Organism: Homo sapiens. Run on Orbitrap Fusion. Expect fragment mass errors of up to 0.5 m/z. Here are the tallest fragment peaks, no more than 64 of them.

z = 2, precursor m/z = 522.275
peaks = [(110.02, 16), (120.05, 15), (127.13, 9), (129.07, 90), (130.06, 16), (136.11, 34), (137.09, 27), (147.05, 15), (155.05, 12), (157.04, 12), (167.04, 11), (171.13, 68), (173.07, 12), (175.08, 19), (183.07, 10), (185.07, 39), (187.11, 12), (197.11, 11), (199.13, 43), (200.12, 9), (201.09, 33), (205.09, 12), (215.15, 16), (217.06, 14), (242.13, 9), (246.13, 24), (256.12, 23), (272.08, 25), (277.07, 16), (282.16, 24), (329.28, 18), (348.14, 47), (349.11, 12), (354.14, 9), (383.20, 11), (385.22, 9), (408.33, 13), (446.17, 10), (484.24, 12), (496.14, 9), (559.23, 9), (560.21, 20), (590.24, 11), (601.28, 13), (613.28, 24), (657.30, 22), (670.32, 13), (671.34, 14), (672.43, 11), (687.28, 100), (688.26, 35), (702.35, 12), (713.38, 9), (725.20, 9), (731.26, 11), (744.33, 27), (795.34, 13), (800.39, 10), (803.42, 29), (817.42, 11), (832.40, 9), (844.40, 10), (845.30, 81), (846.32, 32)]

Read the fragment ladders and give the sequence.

The precursor has m/z 522.275 and charge 2+, which gives a neutral mass of 1042.535 Da.

Take water plus a proton (19.018) as the start and read the y series from the C-terminus:
y ion 185.07: +166.05 = a gap (residues unknown)
y ion 256.12: +71.05 = A
y ion 385.22: +129.10 = E
y ion 484.24: +99.02 = V
y ion 613.28: +129.04 = E
y ion 744.33: +131.05 = M
y ion 845.30: +100.97 = T
Last y ion to whole peptide (MH+): 198.24 = a mass that would fit P + T, or V + V

The b ladder begins at 1.007 (a proton) and is read from the N-terminus:
b2 199.13: +198.12 = a mass that would fit P + T, or V + V
b ion 560.21: +361.08 = a gap (residues unknown)

Partial sequence: <198.12>TMEVEA<166.05>.

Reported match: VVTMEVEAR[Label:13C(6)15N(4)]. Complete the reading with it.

VV accounts for the 198.12 gap (calc. 198.137).
R[Label:13C(6)15N(4)] accounts for the 166.05 gap (calc. 166.109).
Calculated mass 1042.536 Da; observed 1042.535 Da.

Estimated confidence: 99%
Identified fragments: 167.04 y1-H2O, 171.13 a2, 185.07 y1, 199.13 b2, 256.12 y2, 272.08 a3, 282.16 b3-H2O, 385.22 y3, 484.24 y4, 560.21 b5, 613.28 y5, 744.33 y6, 845.30 y7, 846.32 y7+i